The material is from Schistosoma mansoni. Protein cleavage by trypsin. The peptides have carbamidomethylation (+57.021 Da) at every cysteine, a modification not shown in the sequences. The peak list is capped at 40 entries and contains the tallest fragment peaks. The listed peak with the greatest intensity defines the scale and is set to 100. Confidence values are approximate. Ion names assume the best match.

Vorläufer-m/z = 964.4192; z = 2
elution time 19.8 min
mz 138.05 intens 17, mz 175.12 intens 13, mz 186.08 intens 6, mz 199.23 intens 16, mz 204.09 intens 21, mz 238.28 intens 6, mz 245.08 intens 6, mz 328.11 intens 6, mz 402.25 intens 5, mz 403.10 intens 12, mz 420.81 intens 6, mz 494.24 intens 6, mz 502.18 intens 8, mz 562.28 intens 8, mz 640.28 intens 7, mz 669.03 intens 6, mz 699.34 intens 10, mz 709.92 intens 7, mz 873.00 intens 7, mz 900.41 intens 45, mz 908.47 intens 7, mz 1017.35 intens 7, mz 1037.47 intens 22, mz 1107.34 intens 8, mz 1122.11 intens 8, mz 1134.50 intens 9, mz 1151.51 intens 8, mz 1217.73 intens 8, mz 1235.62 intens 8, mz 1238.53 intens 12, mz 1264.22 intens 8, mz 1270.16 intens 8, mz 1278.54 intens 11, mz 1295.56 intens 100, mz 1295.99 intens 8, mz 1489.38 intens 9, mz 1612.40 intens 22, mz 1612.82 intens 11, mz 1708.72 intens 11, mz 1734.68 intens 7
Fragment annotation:
175.12 y1
245.08 int(DE)
402.25 y3
502.18 b5-H2O
562.28 y4
699.34 y5
900.41 y7
1037.47 y8
1134.50 y9-NH3
1151.51 y9
1238.53 y10
1278.54 y11-NH3
1295.56 y11
Proposed sequence: SSDETIGSNHSNHCLNR
Confidence in the match: very strong, 99%
Alternative assignments: none
Modified residues: only the fixed ones; Calculated monoisotopic mass: 1926.8239 Da; Share of listed intensity explained: 51%; Residues whose order the peaks leave open: S1-I6, S11-N12, L15-N16